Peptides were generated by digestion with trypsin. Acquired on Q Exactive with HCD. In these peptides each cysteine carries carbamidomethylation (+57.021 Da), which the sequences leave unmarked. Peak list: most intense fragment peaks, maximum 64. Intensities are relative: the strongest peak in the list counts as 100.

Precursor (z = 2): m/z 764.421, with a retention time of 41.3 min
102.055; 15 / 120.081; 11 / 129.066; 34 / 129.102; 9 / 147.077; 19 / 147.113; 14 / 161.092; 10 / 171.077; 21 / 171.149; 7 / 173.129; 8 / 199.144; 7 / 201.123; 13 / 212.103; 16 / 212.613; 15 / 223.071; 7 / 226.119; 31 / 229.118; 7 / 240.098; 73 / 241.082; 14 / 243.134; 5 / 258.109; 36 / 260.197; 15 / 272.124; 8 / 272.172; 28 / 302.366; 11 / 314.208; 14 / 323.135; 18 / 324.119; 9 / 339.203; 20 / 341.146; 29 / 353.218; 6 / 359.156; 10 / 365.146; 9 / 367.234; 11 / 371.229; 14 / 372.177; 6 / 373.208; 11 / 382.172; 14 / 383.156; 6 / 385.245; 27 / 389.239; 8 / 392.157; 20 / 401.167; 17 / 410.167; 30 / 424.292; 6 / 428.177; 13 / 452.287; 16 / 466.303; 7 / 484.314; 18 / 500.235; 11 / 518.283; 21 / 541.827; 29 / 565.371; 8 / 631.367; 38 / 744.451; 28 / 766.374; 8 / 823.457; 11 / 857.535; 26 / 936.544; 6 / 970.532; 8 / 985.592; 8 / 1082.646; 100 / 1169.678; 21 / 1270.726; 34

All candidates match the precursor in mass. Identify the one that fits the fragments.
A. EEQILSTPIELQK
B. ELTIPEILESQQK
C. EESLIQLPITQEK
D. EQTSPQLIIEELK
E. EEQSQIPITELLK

D; EQTSPQLIIEELK.

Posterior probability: 0.99
Identified fragments: {"a1": 102.055, "y1-H2O": 129.102, "y1": 147.113, "int(PQ)": 226.119, "b2-H2O": 240.098, "b2-NH3": 241.082, "int(IE)": 243.134, "b2": 258.109, "y2": 260.197, "int(PQL)": 339.203, "b3-H2O": 341.146, "b3": 359.156, "y3-H2O": 371.229, "int(IEE)": 372.177, "y3": 389.239, "b4-H2O": 428.177, "int(PQLI)": 452.287, "y4": 518.283, "y9++": 541.827, "int(PQLII)": 565.371, "y5": 631.367, "y6": 744.451, "b7-H2O": 766.374, "y7": 857.535, "y8": 985.592, "y9": 1082.646, "y10": 1169.678, "y11": 1270.726}